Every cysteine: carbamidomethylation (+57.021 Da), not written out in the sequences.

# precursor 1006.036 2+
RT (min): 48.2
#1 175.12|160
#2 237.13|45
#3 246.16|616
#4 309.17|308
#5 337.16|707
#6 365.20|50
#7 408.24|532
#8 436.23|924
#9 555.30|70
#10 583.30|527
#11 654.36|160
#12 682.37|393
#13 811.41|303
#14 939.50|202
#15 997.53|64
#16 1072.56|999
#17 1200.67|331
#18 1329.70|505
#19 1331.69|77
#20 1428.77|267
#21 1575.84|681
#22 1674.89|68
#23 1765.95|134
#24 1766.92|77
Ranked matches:
  AGAHVFVEKPLATTVEDAR | 90%
PTMs: none
Formula: C89H143N25O28
Calculated monoisotopic mass: 2010.0534 Da
Matched intensity: 93%
Bonds covered: 8 of 18
Source protein: Oxidoreductase domain protein (Pden_2957, A1B697)
Location: 82-100
Observed mass: 2010.057 Da
Order taken from the database: A1-H4, P10-D17
Assignments: 175.12 [y1], 237.13 [int HV], 246.16 [y2], 309.17 [a4], 337.16 [b4], 365.20 [int GAHV], 408.24 [a5], 436.23 [b5], 555.30 [a6], 583.30 [b6], 682.37 [b7], 811.41 [b8], 939.50 [b9], 1072.56 [y10], 1200.67 [y11], 1329.70 [y12], 1428.77 [y13], 1575.84 [y14]

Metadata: Organism(s): Paracoccus denitrificans PD1222. Mid-exponential cells in minimal medium with succinate or glycolate; SDS lysis with heat and sonication, TCEP reduction, iodoacetamide alkylation, SP3 cleanup, trypsin digestion, C18 desalting; LC-MS/MS on Q Exactive. Sample details: strain: PD1222; material: cells; time: mid-exponential phase; extract: SDS lysate, tryptic peptides (SP3). The protease here was trypsin. The instrument in this experiment was Q Exactive.